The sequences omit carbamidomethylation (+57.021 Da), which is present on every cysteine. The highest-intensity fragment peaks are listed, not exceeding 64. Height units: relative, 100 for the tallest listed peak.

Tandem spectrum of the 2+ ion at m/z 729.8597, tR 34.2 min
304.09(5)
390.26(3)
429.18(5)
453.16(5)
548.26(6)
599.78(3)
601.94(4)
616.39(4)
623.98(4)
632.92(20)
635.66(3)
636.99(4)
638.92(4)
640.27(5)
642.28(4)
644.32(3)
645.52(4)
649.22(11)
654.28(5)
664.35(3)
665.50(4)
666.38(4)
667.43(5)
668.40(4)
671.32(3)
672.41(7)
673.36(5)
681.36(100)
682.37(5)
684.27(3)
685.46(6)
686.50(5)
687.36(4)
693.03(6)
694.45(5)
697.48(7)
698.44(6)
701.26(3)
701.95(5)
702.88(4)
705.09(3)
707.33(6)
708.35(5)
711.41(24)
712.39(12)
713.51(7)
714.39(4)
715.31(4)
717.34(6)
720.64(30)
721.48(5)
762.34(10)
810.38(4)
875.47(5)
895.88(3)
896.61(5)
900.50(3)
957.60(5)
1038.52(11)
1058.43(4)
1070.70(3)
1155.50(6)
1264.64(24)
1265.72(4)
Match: PPPEYLLSEEER (confident, 99%)
Modifications: none | Molecular formula: C65H99N15O23 | Calculated monoisotopic mass: 1457.7038 Da | Mass error: +0.7 ppm | Explained intensity: 48% | Order taken from the database: P3-E4, S8-E10, E11-R12
Peak labels: 681.36 is y11++ | 720.64 is parent-H2O++ | 1264.64 is y10+ | 632.92 is y10++ | 1038.52 is y8+ | 649.22 is y5+ | 762.34 is y6+ | 697.48 is b6+ | 1155.50 is b10+ | 875.47 is y7+ | 304.09 is y2+ | 810.38 is b7+ | 1265.72 is y10+ M+1

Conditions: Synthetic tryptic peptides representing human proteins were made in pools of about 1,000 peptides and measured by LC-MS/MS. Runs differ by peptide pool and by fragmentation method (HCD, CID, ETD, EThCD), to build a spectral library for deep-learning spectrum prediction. The sample: run type: standard; material: synthetic tryptic peptide pool. Instrument = Orbitrap Fusion ETD; fragmentation = CID. Low-resolution MS/MS; allow 0.5 m/z on fragment masses. No biological sample was used; the peptides were synthesised.